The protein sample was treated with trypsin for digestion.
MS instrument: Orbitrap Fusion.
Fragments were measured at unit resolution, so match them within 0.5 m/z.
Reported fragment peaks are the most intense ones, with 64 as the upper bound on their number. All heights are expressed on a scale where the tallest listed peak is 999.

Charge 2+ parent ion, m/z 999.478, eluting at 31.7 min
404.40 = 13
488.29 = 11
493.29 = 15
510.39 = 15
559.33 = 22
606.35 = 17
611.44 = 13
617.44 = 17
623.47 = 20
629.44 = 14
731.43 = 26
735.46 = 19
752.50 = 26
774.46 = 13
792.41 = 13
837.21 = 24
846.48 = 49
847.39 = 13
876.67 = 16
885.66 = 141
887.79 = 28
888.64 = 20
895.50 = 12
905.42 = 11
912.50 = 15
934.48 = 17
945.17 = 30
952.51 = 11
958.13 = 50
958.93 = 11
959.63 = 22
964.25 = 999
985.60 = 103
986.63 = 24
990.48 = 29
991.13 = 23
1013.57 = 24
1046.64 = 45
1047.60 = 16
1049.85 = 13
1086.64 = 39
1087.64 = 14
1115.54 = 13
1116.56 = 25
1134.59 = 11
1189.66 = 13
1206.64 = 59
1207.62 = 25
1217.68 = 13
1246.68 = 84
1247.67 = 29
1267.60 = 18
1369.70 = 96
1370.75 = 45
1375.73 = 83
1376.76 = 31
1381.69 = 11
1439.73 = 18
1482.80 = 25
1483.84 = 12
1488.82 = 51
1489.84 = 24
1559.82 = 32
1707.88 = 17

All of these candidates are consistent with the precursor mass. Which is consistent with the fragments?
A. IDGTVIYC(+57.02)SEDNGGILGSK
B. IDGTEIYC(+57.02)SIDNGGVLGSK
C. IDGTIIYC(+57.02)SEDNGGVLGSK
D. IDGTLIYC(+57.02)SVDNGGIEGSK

Answer: B
Matching b and y ions: 3 for A, 16 for B, 10 for C and 5 for D.

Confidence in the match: 99%
Fragment ions: 617.44 (y7+) | 731.43 (y8+) | 846.48 (y9+) | 847.39 (y9+ M+1) | 885.66 (y17++) | 959.63 (y10+) | 990.48 (prec-H2O++) | 1046.64 (y11+) | 1047.60 (y11+ M+1) | 1134.59 (b10-H2O+) | 1206.64 (y12+) | 1207.62 (y12+ M+1) | 1267.60 (b11+) | 1369.70 (y13+) | 1370.75 (y13+ M+1) | 1381.69 (b12+) | 1482.80 (y14+) | 1483.84 (y14+ M+1) | 1707.88 (b16+)